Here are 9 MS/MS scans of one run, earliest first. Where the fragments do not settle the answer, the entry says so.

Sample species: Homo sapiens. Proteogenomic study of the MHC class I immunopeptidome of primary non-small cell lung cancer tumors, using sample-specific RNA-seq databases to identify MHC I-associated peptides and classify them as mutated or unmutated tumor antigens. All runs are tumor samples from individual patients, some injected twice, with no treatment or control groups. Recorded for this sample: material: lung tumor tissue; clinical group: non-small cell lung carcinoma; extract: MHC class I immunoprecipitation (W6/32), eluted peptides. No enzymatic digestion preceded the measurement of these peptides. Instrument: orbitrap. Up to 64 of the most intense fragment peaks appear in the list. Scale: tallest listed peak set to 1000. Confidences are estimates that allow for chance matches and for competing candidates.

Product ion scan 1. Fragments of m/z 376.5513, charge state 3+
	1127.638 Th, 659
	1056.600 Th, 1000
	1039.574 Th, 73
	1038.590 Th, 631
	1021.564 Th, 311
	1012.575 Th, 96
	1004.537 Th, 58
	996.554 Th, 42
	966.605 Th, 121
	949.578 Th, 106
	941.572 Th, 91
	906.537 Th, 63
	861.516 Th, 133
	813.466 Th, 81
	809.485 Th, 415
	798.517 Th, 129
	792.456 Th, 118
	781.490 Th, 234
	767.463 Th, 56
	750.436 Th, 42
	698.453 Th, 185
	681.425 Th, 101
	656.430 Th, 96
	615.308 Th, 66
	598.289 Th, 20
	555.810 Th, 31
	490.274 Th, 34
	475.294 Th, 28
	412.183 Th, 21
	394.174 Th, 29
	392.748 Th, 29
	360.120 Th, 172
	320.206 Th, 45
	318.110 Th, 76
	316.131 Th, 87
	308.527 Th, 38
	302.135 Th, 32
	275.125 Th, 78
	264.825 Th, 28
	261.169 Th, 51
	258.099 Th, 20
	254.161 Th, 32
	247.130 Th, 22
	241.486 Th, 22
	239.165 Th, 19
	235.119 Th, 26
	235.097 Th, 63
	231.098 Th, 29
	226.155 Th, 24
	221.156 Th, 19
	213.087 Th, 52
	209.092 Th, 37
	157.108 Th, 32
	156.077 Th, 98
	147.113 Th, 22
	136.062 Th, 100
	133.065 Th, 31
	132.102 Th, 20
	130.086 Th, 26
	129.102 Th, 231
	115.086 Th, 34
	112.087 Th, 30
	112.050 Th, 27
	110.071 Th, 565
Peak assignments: immonium R-NH3 112.087, b(2)++ 157.108, b(3)++ 221.156, y(3) 302.135, y(4)-H2O 412.183, b(5)-NH3 681.425, b(5) 698.453, b(6)-NH3 809.485, b(7)-NH3 906.537, b(8)-NH3 1021.564, b(8) 1038.590, prec 1127.638
Peptide matches:
* RRKTRQPDA 0.99

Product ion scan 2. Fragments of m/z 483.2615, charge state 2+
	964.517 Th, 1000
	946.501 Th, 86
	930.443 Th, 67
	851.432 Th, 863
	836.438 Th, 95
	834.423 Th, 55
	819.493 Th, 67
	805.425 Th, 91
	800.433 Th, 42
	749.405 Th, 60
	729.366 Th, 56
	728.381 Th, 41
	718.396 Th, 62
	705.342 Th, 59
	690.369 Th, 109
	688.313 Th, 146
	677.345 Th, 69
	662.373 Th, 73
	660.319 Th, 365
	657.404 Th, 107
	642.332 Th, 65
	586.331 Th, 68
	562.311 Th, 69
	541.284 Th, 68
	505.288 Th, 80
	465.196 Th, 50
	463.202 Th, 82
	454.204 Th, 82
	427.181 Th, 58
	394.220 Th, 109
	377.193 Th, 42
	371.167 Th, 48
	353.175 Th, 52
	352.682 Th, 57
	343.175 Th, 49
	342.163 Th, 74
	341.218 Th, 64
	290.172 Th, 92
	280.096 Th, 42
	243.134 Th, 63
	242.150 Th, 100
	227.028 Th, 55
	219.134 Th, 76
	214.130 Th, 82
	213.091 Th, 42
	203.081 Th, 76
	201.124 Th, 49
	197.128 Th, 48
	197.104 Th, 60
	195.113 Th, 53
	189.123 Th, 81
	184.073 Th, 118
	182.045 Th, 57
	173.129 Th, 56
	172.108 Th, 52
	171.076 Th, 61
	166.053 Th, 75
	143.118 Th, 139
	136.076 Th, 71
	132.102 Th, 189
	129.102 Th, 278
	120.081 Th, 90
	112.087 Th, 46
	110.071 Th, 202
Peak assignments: immonium R-NH3 112.087, y(1) 132.102, immonium Y 136.076, y(2) 189.123, b(2)-NH3 197.104, b(2) 214.130, b(3) 377.193, b(4) 505.288, b(5) 562.311, a(6) 662.373, b(6) 690.369, b(8) 834.423
Peptide matches:
* GRYKGQSGI 0.90

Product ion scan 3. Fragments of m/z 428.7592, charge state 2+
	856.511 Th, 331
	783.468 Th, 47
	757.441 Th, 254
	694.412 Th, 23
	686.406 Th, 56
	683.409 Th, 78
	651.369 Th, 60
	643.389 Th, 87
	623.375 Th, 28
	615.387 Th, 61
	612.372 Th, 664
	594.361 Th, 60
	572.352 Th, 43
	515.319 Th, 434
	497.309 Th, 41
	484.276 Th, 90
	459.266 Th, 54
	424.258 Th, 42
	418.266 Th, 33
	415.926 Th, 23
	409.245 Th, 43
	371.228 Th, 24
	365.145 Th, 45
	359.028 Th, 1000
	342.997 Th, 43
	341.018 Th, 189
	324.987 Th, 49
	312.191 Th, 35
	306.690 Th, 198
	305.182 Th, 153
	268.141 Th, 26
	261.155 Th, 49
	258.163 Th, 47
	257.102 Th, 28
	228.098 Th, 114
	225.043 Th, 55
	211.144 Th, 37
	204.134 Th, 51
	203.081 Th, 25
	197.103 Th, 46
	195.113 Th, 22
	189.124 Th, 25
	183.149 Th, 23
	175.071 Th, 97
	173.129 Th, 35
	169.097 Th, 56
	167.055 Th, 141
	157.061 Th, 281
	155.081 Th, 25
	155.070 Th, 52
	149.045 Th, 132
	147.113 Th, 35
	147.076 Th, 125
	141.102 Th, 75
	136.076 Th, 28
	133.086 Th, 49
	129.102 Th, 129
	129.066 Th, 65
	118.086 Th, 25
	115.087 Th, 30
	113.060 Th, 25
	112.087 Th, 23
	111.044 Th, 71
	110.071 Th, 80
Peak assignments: immonium R-NH3 112.087, y(1) 118.086, y(2) 189.124, b(2)-NH3 197.103, b(3)-NH3 268.141, y(5) 459.266, y(6) 572.352, y(7) 643.389, b(7)-NH3 651.369, prec 856.511
Peptide matches:
* GRALGGRAV 0.80
* QRLNRAV 0.10
Probable second peptide in the scan: SSAPPLTGK (2+, m/z 429.24): y(1) 147.113, b(2) 175.071, y(2) 204.134, y(3) 305.182, y(4) 418.266, y(5) 515.319, y(6) 612.372, y(7) 683.409

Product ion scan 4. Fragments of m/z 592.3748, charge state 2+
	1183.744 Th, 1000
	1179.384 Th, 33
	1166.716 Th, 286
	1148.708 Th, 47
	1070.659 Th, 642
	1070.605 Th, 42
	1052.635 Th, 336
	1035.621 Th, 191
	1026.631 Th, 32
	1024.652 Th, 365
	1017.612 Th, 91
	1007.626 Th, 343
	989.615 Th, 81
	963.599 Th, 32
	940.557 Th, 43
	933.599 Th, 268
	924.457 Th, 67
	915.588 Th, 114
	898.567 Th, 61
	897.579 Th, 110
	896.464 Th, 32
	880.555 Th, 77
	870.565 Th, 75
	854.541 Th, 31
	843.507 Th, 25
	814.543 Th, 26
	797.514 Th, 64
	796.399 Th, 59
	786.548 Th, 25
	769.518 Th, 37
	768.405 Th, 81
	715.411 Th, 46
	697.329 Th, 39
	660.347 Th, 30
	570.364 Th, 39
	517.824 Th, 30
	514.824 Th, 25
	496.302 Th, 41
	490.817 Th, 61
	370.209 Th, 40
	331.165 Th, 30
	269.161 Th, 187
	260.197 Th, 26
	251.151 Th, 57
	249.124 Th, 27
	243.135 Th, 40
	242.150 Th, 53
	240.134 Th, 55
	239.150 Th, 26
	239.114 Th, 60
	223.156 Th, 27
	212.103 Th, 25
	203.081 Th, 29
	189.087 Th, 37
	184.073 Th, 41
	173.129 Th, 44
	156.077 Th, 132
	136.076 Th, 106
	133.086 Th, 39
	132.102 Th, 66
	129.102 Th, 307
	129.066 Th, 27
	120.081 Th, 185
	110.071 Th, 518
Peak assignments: immonium H 110.071, immonium F 120.081, y(1) 132.102, y(2)-H2O 251.151, y(2) 269.161, y(3) 370.209, b(8)-H2O++ 517.824, a(6) 786.548, b(6)-NH3 797.514, b(6) 814.543, b(7)-H2O 897.579, b(7)-NH3 898.567, b(7) 915.588, b(8)-NH3 1035.621, prec 1183.744
Peptide matches:
* RRLKLFTHL 0.90

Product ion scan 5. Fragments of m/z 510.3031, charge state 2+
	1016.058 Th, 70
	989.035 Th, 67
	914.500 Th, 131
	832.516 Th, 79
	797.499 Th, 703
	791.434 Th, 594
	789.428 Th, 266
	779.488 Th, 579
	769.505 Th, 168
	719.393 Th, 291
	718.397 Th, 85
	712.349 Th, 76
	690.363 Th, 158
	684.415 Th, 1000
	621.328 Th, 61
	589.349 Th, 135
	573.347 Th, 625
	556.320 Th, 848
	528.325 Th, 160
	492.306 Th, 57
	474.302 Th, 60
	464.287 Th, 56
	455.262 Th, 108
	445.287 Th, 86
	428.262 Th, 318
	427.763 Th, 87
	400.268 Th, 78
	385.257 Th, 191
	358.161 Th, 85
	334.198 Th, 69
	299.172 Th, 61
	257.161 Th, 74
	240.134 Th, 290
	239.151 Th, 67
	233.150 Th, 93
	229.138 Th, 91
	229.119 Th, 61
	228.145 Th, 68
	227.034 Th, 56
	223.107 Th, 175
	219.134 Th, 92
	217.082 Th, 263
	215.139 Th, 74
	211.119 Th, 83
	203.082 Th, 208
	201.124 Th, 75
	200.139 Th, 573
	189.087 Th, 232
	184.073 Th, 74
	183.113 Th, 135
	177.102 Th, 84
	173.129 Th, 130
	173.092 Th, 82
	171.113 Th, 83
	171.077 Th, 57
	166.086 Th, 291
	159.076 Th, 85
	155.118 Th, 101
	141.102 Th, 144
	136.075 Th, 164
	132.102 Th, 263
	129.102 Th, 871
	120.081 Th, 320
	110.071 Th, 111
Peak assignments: immonium F 120.081, y(1) 166.086, b(2)-NH3 211.119, y(2) 223.107, b(2) 228.145, b(6)-NH3++ 334.198, a(4) 400.268, b(8)++ 427.763, b(4) 428.262, y(4) 464.287, a(5) 528.325, b(5) 556.320, b(6) 684.415, a(7) 769.505, b(7)-H2O 779.488, b(7) 797.499
Peptide matches:
* ARSLQKLGF 0.99

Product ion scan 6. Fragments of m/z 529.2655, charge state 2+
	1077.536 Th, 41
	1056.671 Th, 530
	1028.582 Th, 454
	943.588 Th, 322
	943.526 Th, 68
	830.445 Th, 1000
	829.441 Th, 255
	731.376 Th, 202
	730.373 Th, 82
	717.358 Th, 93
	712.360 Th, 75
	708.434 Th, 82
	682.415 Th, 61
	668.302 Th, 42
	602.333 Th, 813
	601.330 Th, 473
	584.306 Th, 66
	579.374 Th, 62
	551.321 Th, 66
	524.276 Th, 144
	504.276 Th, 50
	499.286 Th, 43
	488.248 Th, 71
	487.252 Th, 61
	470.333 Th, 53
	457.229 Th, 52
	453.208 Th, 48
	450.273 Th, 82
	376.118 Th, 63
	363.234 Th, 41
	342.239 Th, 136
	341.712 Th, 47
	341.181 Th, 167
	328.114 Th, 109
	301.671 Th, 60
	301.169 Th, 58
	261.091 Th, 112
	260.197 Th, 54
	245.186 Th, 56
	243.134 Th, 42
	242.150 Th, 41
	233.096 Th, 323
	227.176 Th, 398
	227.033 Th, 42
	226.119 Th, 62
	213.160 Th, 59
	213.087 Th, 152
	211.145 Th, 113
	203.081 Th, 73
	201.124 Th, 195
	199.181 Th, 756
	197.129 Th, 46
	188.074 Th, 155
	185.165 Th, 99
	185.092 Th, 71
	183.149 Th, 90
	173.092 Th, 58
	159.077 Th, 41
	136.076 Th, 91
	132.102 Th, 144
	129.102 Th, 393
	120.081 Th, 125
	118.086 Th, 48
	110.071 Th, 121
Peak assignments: y(1) 132.102, y(2)-H2O 227.176, a(2) 233.096, y(2) 245.186, b(2) 261.091, y(6)++ 341.712, y(3) 342.239, b(3) 376.118, y(4) 470.333, y(6) 682.415
Peptide matches:
* MEDPDKPLL 0.90

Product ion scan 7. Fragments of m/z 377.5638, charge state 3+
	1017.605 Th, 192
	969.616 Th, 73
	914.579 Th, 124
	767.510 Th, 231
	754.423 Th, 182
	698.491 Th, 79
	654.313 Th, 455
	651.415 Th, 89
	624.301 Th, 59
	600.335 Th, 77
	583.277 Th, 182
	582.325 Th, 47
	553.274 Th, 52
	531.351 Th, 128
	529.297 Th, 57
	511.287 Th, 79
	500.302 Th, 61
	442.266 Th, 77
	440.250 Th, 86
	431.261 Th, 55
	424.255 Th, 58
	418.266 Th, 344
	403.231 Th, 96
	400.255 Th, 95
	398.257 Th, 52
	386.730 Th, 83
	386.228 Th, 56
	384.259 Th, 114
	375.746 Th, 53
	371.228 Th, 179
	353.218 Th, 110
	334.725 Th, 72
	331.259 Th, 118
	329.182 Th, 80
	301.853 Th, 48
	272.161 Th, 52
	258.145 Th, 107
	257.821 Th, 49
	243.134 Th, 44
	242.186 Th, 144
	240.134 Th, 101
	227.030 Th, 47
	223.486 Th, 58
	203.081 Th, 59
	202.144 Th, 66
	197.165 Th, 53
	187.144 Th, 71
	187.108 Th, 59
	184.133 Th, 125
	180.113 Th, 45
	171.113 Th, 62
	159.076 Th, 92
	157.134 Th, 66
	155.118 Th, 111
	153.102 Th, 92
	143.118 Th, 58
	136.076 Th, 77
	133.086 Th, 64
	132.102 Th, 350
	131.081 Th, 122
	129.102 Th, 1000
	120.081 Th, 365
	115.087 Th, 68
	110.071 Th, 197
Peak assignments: y(1) 132.102, b(2)-H2O 240.134, b(2) 258.145, y(3)-H2O 272.161, b(3)-H2O 353.218, b(3) 371.228, y(4)-H2O 400.255, y(4) 418.266, b(4)-H2O 424.255, b(4) 442.266, b(5)-H2O 511.287, b(5) 529.297, y(5) 531.351, b(6)-H2O 582.325, b(6) 600.335
Peptide matches:
* KELASALKSAL 0.99

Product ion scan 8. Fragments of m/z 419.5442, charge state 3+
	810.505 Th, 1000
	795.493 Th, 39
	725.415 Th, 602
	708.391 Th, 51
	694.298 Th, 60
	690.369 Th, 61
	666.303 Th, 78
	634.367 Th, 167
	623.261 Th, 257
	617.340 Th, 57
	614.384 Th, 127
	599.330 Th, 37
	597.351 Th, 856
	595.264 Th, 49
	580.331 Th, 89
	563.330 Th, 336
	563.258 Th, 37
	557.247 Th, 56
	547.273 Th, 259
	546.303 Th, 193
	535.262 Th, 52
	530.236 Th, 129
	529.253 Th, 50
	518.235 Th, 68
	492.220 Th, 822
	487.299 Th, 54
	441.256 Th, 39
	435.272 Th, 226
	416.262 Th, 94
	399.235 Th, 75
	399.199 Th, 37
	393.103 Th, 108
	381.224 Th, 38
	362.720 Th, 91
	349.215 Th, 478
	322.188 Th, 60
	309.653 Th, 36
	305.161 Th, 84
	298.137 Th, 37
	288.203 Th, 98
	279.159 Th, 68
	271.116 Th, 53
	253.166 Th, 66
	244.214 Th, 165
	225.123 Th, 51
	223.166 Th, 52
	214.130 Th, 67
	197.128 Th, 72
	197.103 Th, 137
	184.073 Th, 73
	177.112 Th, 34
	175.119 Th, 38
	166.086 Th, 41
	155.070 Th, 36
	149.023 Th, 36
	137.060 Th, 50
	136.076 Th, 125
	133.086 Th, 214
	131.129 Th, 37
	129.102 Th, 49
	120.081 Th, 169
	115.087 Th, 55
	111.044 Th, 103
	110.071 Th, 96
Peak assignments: immonium F 120.081, immonium Y 136.076, y(1) 166.086, b(2)-NH3 197.103, b(2) 214.130, y(2)-NH3 305.161, y(2) 322.188, y(3) 435.272, b(4) 492.220, y(4)-NH3 546.303, y(4) 563.330, a(5) 595.264, y(5)-NH3 617.340, b(5) 623.261, y(5) 634.367, a(6) 666.303, b(6) 694.298
Peptide matches:
* GRYDMAQLRF 0.99

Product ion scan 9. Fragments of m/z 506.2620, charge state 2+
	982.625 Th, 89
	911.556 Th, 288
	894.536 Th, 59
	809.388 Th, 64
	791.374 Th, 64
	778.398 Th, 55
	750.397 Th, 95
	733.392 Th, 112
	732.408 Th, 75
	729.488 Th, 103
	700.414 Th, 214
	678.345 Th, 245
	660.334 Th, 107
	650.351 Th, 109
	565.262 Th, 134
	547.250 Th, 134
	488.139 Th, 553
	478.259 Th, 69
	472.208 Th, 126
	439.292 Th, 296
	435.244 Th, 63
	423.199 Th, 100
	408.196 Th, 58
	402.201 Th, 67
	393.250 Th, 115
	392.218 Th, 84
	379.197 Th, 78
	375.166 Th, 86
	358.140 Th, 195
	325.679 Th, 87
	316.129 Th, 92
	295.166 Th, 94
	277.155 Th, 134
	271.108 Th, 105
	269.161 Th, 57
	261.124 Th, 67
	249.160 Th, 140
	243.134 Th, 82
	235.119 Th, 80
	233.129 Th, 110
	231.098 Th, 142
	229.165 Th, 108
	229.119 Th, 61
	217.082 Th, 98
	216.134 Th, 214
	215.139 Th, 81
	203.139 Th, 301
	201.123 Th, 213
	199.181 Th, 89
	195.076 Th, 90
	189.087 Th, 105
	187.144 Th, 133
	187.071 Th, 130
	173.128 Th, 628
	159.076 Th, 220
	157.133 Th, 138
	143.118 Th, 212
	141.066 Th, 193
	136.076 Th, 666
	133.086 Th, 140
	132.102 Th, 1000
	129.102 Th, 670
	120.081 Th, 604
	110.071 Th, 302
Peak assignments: y(1) 132.102, immonium Y 136.076, a(2) 159.076, b(2) 187.071, y(2) 203.139, int SKY 379.197, b(4) 402.201, int YLM 408.196, b(5)-H2O 547.250, b(5) 565.262, a(6) 650.351, b(6)-H2O 660.334, b(6) 678.345, b(7)-H2O 791.374, b(7) 809.388
Peptide matches:
* GESKYLMAL 0.99